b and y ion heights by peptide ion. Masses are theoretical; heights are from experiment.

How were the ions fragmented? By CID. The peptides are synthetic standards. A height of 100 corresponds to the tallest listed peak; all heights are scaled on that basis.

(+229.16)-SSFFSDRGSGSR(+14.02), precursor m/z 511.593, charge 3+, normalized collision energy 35
189.135 12 y1
276.167 1 y2
317.202 100 b1
333.188 7 y3
374.688 5 y7 2+
404.234 8 b2
418.204 5 y8 2+
420.220 12 y4
477.242 46 y5
491.739 20 y9 2+
528.769 14 b7 2+
551.303 38 b3
557.280 4 b8 2+
565.273 9 y10 2+
600.796 4 b9 2+
608.789 16 y11 2+
629.307 14 b10 2+
633.343 4 y6
672.823 27 b11 2+
698.371 24 b4
748.370 2 y7
785.403 7 b5
835.402 1 y8
900.430 41 b6

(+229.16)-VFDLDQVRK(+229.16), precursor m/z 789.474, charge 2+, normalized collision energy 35
329.239 13 b1
376.276 19 y1
380.256 13 y4 2+
437.769 1 y5 2+
476.307 7 b2
494.311 36 y6 2+
532.377 5 y2
551.825 3 y7 2+
591.334 73 b3
601.840 9 b8 2+
625.359 4 y8 2+
631.445 4 y3
704.418 8 b4
759.504 100 y4
819.445 72 b5
874.531 9 y5
947.504 7 b6
987.615 60 y6
1046.572 5 b7
1102.642 8 y7
1202.673 10 b8
1249.710 22 y8

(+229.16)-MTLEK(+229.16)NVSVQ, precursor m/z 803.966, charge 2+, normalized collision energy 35
333.177 2 y3
361.211 5 b1
462.258 4 b2
516.798 1 y7 2+
531.325 8 b5 2+
575.342 3 b3
588.347 33 b6 2+
623.864 21 y9 2+
637.881 40 b7 2+
681.397 100 b8 2+
704.385 14 b4
730.931 78 b9 2+
903.546 11 y6
1032.589 5 y7
1061.643 2 b5
1145.673 5 y8
1175.686 2 b6
1246.720 9 y9
1274.754 4 b7
1361.786 2 b8
1460.855 1 b9

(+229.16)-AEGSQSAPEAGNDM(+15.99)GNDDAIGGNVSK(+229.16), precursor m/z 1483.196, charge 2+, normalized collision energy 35
430.250 4 b2
463.308 9 y2
487.271 2 b3
562.376 7 y3
574.303 7 b4
676.419 5 y4
702.362 20 b5
733.441 9 y5
761.872 7 y13 2+
789.394 36 b6
790.462 64 y6
860.431 82 b7
903.546 15 y7
904.918 4 y16 2+
957.484 5 b8
974.583 100 y8
1053.484 4 y19 2+
1086.526 33 b9
1089.610 60 y9
1132.519 2 y21 2+
1157.564 18 b10
1204.637 11 y10
1214.585 9 b11
1318.680 5 y11
1328.628 18 b12
1375.702 16 y12
1443.655 93 b13
1522.737 38 y13
1590.690 5 b14
1637.764 7 y14
1751.807 4 y15
1761.755 4 b16
1808.828 11 y16
1876.782 24 b17
1879.865 16 y17
1991.809 27 b18

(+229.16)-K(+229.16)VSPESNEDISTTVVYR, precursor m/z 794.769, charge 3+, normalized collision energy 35
294.218 2 b1 2+
338.182 2 y2
343.752 5 b2 2+
387.268 8 b3 2+
437.251 3 y3
500.316 22 b5 2+
536.319 4 y4
543.832 8 b6 2+
587.428 10 b1
591.804 2 y10 2+
600.853 20 b7 2+
637.367 6 y5
665.374 24 b8 2+
686.497 6 b2
722.888 100 b9 2+
738.414 8 y6
756.862 2 y13 2+
773.529 22 b3
779.430 21 b10 2+
805.389 1 y14 2+
822.946 7 b11 2+
825.446 26 y7
848.905 1 y15 2+
873.470 4 b12 2+
923.994 3 b13 2+
938.531 29 y8
973.528 3 b14 2+
999.624 3 b5
1023.062 5 b15 2+
1053.557 14 y9
1086.656 2 b6
1104.594 9 b16 2+
1182.600 5 y10
1296.643 3 y11
1383.675 6 y12
1609.770 3 y14
1696.802 1 y15

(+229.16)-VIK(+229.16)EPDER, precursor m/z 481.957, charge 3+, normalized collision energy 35
175.119 5 y1
304.162 47 y2
329.239 1 b1
400.294 1 b3 2+
442.323 1 b2
464.815 12 b4 2+
516.241 3 y4
558.317 1 y7 2+
570.855 100 b6 2+
635.376 9 b7 2+
645.284 2 y5

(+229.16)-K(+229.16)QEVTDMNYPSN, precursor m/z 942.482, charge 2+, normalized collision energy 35
317.146 5 y3
480.209 3 y4
580.340 24 b6 2+
587.428 2 b1
645.860 6 b7 2+
702.881 52 b8 2+
715.487 1 b2
725.292 2 y6
784.413 100 b9 2+
832.940 6 b10 2+
844.529 5 b3
876.456 12 b11 2+
1044.645 3 b5
1159.672 14 b6
1290.713 4 b7
1404.756 7 b8
1567.819 16 b9